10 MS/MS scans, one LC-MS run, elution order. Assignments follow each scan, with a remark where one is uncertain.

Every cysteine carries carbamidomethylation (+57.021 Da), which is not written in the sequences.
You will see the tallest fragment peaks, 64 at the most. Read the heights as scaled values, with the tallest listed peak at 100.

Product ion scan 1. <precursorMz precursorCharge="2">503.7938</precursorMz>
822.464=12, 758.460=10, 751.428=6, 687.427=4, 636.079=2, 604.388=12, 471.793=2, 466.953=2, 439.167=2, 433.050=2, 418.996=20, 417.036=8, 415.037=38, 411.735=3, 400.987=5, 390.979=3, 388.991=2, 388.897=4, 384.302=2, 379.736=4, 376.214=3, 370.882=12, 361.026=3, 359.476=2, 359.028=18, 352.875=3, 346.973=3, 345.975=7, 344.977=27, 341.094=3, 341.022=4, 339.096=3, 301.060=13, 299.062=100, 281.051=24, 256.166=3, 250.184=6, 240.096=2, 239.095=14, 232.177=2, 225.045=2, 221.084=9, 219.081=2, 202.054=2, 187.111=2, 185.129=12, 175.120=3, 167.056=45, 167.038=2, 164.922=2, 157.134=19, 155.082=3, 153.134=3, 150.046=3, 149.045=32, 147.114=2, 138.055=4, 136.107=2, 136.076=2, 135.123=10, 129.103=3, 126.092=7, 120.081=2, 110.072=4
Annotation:
153.134  y(1)
250.184  y(2)
384.302  y(3)
604.388  y(5)
751.428  y(6)
376.214  y(6)++
822.464  y(7)
411.735  y(7)++
185.129  b(2)
256.166  b(3)
135.123  y(1)-H2O
136.107  y(1)-NH3
232.177  y(2)-H2O
687.427  y(6)-CH4SO
758.460  y(7)-CH4SO
379.736  y(7)-CH4SO++
157.134  a(2)
471.793  p-CH4SO++
136.076  Imm-Y
Leading candidate: ALAM[Oxidation]GYK[Label:13C(6)]PK[Label:13C(6)]
Match confidence: fair
Observed mass: 1005.573 Da

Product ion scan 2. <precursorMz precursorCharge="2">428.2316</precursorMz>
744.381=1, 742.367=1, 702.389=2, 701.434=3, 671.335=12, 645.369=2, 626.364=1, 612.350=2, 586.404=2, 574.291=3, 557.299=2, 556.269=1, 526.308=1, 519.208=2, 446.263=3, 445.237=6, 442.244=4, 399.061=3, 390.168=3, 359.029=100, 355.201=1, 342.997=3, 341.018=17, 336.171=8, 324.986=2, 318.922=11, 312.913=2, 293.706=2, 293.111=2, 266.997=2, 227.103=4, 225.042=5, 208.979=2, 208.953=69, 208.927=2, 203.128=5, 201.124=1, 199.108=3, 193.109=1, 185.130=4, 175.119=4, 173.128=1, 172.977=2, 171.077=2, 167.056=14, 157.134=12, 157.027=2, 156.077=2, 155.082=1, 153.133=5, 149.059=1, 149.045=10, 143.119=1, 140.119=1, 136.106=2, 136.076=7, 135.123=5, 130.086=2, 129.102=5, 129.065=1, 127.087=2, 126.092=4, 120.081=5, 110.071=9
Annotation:
153.133  y(1)
445.237  y(3)
671.335  y(5)
336.171  y(5)++
742.367  y(6)
185.130  b(2)
574.291  b(5)
135.123  y(1)-H2O
136.106  y(1)-NH3
556.269  b(5)-H2O
157.134  a(2)
136.076  Imm-Y
Leading candidate: LAPEYEK[Label:13C(6)]
Match confidence: fair
Observed mass: 854.449 Da

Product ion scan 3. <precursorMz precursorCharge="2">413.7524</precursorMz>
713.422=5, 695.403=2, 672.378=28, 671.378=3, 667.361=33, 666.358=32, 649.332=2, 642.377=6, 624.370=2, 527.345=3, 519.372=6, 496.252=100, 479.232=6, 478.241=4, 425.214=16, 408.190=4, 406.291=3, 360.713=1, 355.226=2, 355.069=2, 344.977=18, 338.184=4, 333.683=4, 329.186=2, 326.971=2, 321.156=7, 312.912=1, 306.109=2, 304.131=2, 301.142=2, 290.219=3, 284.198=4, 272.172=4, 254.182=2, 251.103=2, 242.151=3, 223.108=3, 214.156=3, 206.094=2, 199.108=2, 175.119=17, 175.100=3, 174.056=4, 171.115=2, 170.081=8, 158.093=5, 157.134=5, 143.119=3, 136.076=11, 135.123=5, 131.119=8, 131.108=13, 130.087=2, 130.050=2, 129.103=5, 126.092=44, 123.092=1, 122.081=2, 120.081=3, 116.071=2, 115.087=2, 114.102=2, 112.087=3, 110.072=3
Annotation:
254.182  y(2)
355.226  y(3)
642.377  y(6)
713.422  y(7)
135.123  y(1)-H2O
624.370  y(6)-H2O
695.403  y(7)-H2O
157.134  a(2)
Leading candidate: LASSLTTK[Label:13C(6)]
Match confidence: fair
Observed mass: 825.490 Da

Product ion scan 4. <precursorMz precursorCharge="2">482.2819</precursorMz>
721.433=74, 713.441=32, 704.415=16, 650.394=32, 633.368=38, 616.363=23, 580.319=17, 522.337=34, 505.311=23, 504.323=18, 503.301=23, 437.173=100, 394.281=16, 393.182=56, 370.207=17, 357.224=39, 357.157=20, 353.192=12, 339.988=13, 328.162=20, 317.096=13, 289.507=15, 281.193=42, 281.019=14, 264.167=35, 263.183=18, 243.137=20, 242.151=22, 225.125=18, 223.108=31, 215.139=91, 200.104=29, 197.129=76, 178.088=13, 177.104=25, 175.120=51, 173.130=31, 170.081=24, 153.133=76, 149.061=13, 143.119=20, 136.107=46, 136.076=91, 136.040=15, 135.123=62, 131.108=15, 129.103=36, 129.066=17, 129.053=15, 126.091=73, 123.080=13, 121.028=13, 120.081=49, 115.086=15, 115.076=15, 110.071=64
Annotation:
153.133  y(1)
281.193  y(2)
394.281  y(3)
522.337  y(4)
650.394  y(5)
721.433  y(6)
243.137  b(2)
135.123  y(1)-H2O
136.107  y(1)-NH3
263.183  y(2)-H2O
264.167  y(2)-NH3
504.323  y(4)-H2O
505.311  y(4)-NH3
633.368  y(5)-NH3
704.415  y(6)-NH3
225.125  b(2)-H2O
215.139  a(2)
328.162  int AQQ
370.207  int QQI
Leading candidate: ELAQQIQK[Label:13C(6)]
Match confidence: firm
Share of listed intensity explained: 38%
Observed mass: 962.549 Da

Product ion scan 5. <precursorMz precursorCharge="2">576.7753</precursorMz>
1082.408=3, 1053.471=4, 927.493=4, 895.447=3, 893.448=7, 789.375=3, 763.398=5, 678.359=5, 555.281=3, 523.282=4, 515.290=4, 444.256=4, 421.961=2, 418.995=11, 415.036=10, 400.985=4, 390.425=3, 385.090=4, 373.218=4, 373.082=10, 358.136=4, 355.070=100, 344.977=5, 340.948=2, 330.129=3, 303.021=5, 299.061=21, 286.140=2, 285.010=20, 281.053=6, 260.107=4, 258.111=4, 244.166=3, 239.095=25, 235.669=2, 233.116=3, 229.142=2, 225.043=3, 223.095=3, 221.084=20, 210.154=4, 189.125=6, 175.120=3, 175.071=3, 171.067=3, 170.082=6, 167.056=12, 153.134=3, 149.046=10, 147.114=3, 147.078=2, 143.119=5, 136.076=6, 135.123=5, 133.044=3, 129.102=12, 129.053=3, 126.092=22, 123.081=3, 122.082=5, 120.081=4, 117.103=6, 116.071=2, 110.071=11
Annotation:
153.134  y(1)
210.154  y(2)
373.218  y(3)
444.256  y(4)
515.290  y(5)
678.359  y(6)
893.448  y(8)
1053.471  y(9)
260.107  b(2)
135.123  y(1)-H2O
789.375  y(7)-NH3
133.044  Imm-C(cam)
136.076  Imm-Y
Leading candidate: VCSQYAAYGK[Label:13C(6)]
Match confidence: good
Share of listed intensity explained: 12%
Observed mass: 1151.536 Da

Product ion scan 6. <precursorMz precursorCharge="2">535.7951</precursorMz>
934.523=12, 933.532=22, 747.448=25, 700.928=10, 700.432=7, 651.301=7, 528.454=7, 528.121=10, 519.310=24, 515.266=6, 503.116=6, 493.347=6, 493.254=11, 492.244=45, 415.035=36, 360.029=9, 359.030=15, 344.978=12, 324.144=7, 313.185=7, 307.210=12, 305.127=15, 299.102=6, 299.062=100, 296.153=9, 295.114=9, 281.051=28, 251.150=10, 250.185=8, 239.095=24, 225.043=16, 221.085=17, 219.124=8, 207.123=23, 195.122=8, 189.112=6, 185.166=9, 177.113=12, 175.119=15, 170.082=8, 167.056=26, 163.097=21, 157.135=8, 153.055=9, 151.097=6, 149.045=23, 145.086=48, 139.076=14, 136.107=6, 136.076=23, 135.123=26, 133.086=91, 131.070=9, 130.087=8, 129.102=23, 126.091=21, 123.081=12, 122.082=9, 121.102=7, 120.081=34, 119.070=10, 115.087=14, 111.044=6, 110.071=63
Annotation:
250.185  y(2)
307.210  y(3)
747.448  y(8)
933.532  y(9)
324.144  b(2)
651.301  b(6)
135.123  y(1)-H2O
136.107  y(1)-NH3
296.153  a(2)
110.071  Imm-H
Leading candidate: HWGGNVLGPK[Label:13C(6)]
Match confidence: fair
Observed mass: 1069.576 Da

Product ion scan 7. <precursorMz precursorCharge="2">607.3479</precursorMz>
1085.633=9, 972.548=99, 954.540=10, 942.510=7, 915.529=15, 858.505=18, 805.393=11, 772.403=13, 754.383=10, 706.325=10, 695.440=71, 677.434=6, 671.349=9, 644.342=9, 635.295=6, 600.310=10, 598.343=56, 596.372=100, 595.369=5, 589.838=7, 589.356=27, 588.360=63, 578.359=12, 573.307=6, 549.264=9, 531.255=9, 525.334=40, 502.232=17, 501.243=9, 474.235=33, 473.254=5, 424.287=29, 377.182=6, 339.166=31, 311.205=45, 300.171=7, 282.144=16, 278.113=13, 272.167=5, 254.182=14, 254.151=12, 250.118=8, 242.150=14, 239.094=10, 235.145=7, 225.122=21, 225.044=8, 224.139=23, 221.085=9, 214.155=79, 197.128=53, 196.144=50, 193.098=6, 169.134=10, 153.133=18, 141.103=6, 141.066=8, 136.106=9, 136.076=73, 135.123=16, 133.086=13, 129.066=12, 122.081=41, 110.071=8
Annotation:
153.133  y(1)
254.182  y(2)
311.205  y(3)
424.287  y(4)
525.334  y(5)
596.372  y(6)
695.440  y(7)
858.505  y(8)
915.529  y(9)
972.548  y(10)
1085.633  y(11)
242.150  b(2)
135.123  y(1)-H2O
136.106  y(1)-NH3
578.359  y(6)-H2O
677.434  y(7)-H2O
954.540  y(10)-H2O
224.139  b(2)-H2O
225.122  b(2)-NH3
282.144  b(3)-NH3
339.166  b(4)-NH3
501.243  b(5)-H2O
502.232  b(5)-NH3
600.310  b(6)-H2O
671.349  b(7)-H2O
772.403  b(8)-H2O
942.510  b(10)-H2O
214.155  a(2)
598.343  p-H2O++
278.113  int GGY
377.182  int GGYV
136.076  Imm-Y
Leading candidate: QLGGYVATIGTK[Label:13C(6)]
Match confidence: firm
Share of listed intensity explained: 65%
Observed mass: 1212.681 Da

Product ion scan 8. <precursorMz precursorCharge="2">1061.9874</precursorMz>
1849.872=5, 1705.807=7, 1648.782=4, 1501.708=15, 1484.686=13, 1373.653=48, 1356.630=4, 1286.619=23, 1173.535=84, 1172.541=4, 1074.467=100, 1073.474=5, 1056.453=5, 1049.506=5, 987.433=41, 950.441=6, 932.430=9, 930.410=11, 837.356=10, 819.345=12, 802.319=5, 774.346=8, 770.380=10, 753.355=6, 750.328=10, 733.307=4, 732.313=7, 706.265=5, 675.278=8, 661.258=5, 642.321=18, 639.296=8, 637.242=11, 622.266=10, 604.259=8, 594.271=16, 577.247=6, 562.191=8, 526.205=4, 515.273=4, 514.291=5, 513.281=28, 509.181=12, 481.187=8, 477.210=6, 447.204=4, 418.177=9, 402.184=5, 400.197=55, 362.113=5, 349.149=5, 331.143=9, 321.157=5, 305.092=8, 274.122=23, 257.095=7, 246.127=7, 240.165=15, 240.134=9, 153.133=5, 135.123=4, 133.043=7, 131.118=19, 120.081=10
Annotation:
153.133  y(1)
240.165  y(2)
400.197  y(3)
513.281  y(4)
642.321  y(5)
770.380  y(6)
930.410  y(7)
987.433  y(8)
1074.467  y(9)
1173.535  y(10)
1286.619  y(11)
1373.653  y(12)
1501.708  y(13)
1648.782  y(14)
1705.807  y(15)
1849.872  y(17)
274.122  b(2)
331.143  b(3)
418.177  b(4)
622.266  b(6)
750.328  b(7)
837.356  b(8)
950.441  b(9)
1049.506  b(10)
135.123  y(1)-H2O
753.355  y(6)-NH3
1056.453  y(9)-H2O
1356.630  y(12)-NH3
1484.686  y(13)-NH3
604.259  b(6)-H2O
732.313  b(7)-H2O
819.345  b(8)-H2O
932.430  b(9)-H2O
246.127  a(2)
594.271  a(6)
305.092  int CGS
349.149  int GSGF
362.113  int CGSG
120.081  Imm-F
133.043  Imm-C(cam)
Leading candidate: LCGSGFQSIVSGCQEICSK[Label:13C(6)]
Match confidence: firm
Share of listed intensity explained: 80%
Observed mass: 2121.960 Da

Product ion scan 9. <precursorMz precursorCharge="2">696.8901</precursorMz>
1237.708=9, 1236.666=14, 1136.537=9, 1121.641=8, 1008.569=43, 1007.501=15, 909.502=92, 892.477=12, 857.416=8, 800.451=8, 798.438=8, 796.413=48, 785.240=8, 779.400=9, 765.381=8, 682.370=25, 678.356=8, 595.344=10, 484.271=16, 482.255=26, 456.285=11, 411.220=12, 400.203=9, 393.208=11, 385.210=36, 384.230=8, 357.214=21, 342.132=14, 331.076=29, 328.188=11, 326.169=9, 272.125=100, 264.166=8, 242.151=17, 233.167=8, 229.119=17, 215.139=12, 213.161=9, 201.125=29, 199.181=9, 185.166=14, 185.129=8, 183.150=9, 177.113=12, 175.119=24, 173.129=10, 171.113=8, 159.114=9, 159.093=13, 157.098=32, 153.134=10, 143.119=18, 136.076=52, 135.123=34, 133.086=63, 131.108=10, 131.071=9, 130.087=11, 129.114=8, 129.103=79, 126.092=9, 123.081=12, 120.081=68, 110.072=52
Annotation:
153.134  y(1)
411.220  y(3)
482.255  y(4)
595.344  y(5)
682.370  y(6)
796.413  y(7)
909.502  y(8)
1008.569  y(9)
1121.641  y(10)
1236.666  y(11)
157.098  b(2)
272.125  b(3)
385.210  b(4)
484.271  b(5)
798.438  b(8)
135.123  y(1)-H2O
264.166  y(2)-H2O
393.208  y(3)-H2O
779.400  y(7)-NH3
892.477  y(8)-NH3
129.103  a(2)
357.214  a(4)
456.285  a(5)
173.129  int SL-CO
185.129  int LA
185.166  int LV-CO
201.125  int SL
213.161  int LV
229.119  int DL
328.188  int VDL
Leading candidate: GVDLVLNSLAEEK[Label:13C(6)]
Match confidence: firm
Share of listed intensity explained: 57%
Observed mass: 1391.766 Da

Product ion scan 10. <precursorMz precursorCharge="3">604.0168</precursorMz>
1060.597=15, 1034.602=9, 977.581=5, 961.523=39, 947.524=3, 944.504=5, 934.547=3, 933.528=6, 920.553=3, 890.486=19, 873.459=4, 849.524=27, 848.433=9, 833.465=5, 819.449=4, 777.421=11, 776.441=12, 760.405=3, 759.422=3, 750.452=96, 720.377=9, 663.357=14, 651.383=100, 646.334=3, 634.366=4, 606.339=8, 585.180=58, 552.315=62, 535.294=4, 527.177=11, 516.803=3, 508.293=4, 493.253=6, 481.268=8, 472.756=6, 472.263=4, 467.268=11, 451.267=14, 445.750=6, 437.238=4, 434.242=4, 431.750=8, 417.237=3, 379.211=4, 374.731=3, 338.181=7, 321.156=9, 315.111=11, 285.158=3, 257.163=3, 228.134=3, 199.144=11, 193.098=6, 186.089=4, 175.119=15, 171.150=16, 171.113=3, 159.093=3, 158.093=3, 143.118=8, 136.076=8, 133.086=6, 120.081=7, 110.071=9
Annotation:
175.119  y(1)
338.181  y(2)
451.267  y(3)
552.315  y(4)
651.383  y(5)
750.452  y(6)
849.524  y(7)
920.553  y(8)
977.581  y(9)
1034.602  y(10)
379.211  b(3)
493.253  b(4)
606.339  b(5)
663.357  b(6)
776.441  b(7)
833.465  b(8)
417.237  b(8)++
890.486  b(9)
445.750  b(9)++
961.523  b(10)
481.268  b(10)++
1060.597  b(11)
158.093  y(1)-NH3
321.156  y(2)-NH3
434.242  y(3)-NH3
535.294  y(4)-NH3
634.366  y(5)-NH3
646.334  b(6)-NH3
759.422  b(7)-NH3
873.459  b(9)-NH3
437.238  b(9)-NH3++
944.504  b(10)-NH3
472.263  b(10)-H2O++
472.756  b(10)-NH3++
933.528  a(10)
143.118  int LG-CO
171.113  int LG
171.150  int VV-CO
186.089  int GGA
199.144  int VV
228.134  int NL
285.158  int NLG
110.071  Imm-H
136.076  Imm-Y
Leading candidate: LQHNLGLGGAVVVTLYR
Match confidence: firm
Share of listed intensity explained: 77%
Observed mass: 1809.029 Da

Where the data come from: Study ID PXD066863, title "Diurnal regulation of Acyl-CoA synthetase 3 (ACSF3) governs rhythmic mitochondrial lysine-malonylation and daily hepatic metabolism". The sample analysed here came from Mus musculus. The study asks how the mitochondrial enzyme ACSF3 drives daily rhythms of protein lysine malonylation and hepatic metabolism. Livers from control shRNA and Acsf3 knockdown mice were collected around the clock, spiked with a common heavy SILAC liver reference, and malonylated peptides were enriched and quantified. Sample conditions: material: liver; genotype: Acsf3 knockdown (sh-Acsf3); time: 21 hour; extract: anti-malonyl-lysine antibody enrichment; spike-in: heavy SILAC liver reference mix. Protease for the digest: trypsin. The peptide ions were fragmented by HCD; the mass spectrometer was Orbitrap Exploris 480.